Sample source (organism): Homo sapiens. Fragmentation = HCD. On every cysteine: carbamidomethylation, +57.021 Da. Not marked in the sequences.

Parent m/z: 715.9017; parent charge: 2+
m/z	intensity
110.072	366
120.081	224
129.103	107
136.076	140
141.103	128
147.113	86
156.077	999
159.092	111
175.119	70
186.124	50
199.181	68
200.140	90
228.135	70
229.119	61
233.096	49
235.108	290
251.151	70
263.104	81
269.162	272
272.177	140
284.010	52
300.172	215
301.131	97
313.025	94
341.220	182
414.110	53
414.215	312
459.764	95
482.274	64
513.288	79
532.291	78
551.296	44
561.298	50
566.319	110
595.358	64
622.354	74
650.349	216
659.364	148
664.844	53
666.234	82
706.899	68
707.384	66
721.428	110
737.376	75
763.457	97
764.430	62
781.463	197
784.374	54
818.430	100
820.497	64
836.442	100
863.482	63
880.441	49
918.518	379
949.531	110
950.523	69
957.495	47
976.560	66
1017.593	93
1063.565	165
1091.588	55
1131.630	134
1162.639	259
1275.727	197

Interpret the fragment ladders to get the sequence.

The precursor at m/z 715.9017 with charge 2+ has a neutral mass of 1429.789 Da.

y fragments, read from the C-terminus, starting with one water and one proton (19.018):
y1 156.077: +137.059 = H
y2 269.162: +113.085 = L/I
y4 482.274: +213.112 = maybe G + R, or N + V; order not shown
y5 595.358: +113.084 = L/I
y7 781.463: +186.105 = maybe S + V; order not shown
y8 918.518: +137.055 = H
y9 1017.593: +99.075 = V
y10 1131.630: +114.037 = N
From the last y ion to the whole peptide (MH+): 299.17 = maybe L/I + W; order not shown

b series read N-terminus first; origin at a proton (1.007):
b2 300.172: +299.165 = maybe L/I + W; order not shown
b3 414.215: +114.043 = N
b4 513.288: +99.073 = V
b5 650.349: +137.061 = H
b6 737.376: +87.027 = S
b7 836.442: +99.066 = V
b8 949.531: +113.089 = L/I
b9 1063.565: +114.034 = N
b10 1162.639: +99.074 = V
b11 1275.727: +113.088 = L/I
MH+ - H2O - last b ion: 137.06 = H

Together the steps give {299.165}NVHSVLNVLH, with each open stretch written as its mass. L is written for L/I.

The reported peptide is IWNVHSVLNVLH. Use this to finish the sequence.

IW weighs 299.163, for the gap of 299.165.
The whole peptide comes to 1429.783 Da, against 1429.789 measured.

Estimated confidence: 99%
Peaks accounted for: [(156.077, "y1 +H"), (269.162, "y2 +L"), (482.274, "y4 +NV"), (595.358, "y5 +L"), (781.463, "y7 +SV"), (918.518, "y8 +H"), (459.764, "y8^2"), (1017.593, "y9 +V"), (1131.630, "y10 +N"), (566.319, "y10^2"), (659.364, "y11^2 +W"), (300.172, "b2 +IW"), (414.215, "b3 +N"), (513.288, "b4 +V"), (650.349, "b5 +H"), (737.376, "b6 +S"), (836.442, "b7 +V"), (949.531, "b8 +L"), (1063.565, "b9 +N"), (532.291, "b9^2"), (1162.639, "b10 +V"), (1275.727, "b11 +L"), (251.151, "y2-H2O"), (763.457, "y7-H2O"), (764.430, "y7-NH3"), (818.430, "b7-H2O"), (272.177, "a2"), (706.899, "prec-H2O^2"), (707.384, "prec-NH3^2"), (200.140, "int LN-CO"), (228.135, "int LN"), (301.131, "int WN"), (110.072, "Imm-H"), (159.092, "Imm-W")]